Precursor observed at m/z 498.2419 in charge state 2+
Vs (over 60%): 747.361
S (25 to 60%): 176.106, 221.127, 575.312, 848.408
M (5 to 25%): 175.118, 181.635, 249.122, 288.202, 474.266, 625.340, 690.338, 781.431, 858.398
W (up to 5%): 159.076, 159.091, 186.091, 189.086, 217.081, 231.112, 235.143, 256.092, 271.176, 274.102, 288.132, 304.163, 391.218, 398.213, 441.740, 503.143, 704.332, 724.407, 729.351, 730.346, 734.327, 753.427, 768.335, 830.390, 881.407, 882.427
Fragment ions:
y1: 175.118
y2: 288.202
y4: 474.266
y5: 575.312
y6: 690.338
y7: 747.361
y8: 848.408
b2: 249.122
y2-NH3: 271.176
y7-H2O: 729.351
y8-H2O: 830.390
b2-H2O: 231.112
b3-H2O: 288.132
a2: 221.127
internal TG: 159.076
internal DT-CO: 189.086
internal DT: 217.081
internal TGD-H2O: 256.092
internal TGD: 274.102
Candidates:
1. FTGDTGEIR (99%)
Mods: none; Precursor mass error: -2.7 ppm; Explained intensity: 72%; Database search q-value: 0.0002; Protein match: RuvB-like protein 2 (RVB2, Q12464)

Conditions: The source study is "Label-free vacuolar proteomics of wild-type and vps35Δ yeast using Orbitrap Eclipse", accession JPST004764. The sample derives from Saccharomyces cerevisiae. Recorded for this sample: strain: BY4741; material: isolated vacuoles; genotype: wild type; time: stationary phase. The proteins had been digested by trypsin. Mass spectrometer Orbitrap Eclipse, fragmentation HCD.